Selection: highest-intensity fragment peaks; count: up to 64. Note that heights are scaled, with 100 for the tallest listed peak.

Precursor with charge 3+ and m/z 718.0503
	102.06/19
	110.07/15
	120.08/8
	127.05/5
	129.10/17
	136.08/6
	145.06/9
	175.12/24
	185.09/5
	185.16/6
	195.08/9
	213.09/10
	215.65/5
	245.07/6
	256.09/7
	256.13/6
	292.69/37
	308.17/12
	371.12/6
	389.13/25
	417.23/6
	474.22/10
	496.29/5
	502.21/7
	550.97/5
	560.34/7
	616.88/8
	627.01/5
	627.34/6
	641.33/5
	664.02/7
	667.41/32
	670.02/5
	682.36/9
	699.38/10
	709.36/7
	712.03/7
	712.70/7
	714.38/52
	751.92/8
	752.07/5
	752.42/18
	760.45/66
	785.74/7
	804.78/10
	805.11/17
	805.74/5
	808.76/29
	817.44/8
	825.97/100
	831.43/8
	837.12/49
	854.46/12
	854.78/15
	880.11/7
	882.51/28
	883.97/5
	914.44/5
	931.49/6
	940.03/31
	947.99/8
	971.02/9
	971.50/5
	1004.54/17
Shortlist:
- GSEDIMWTIKFRNGTIKR [confident]
Calculated mass: 2151.1259 Da; Precursor error: +1.5 ppm; Explained intensity: 49%; Cleavages seen: 10 of 17; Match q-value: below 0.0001; Order not shown by the fragments: G1-S2, F11-K17
Peak annotations: y13++ (825.97), y12++ (760.45), y11++ (667.41), y15++ (940.03), y14++ (882.51), b4 (389.13), y1 (175.12), imm E (102.06), y16++ (1004.54), a5 (474.22), b2 (145.06), y13-NH3++ (817.44), y10++ (616.88), imm F (120.08), y12-NH3++ (751.92), b3-H2O (256.09), precursor-H2O+++ (712.03), y9++ (560.34), b5 (502.21), internal ED (245.07), b4-H2O (371.12), y15-NH3++ (931.49), y8++ (496.29), b2-H2O (127.05)

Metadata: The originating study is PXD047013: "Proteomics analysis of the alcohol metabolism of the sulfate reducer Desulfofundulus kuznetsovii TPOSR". The sample is from Desulfofundulus sp. TPOSR. Sample details: strain: TPOSR (DSM 110707); genome: GCF_011393055.1; material: cells; treatment: lactate (20 mM) as electron donor; time: mid-exponential phase. Proteins were subjected to digestion with trypsin. Measured on Orbitrap Exploris 480 (HCD).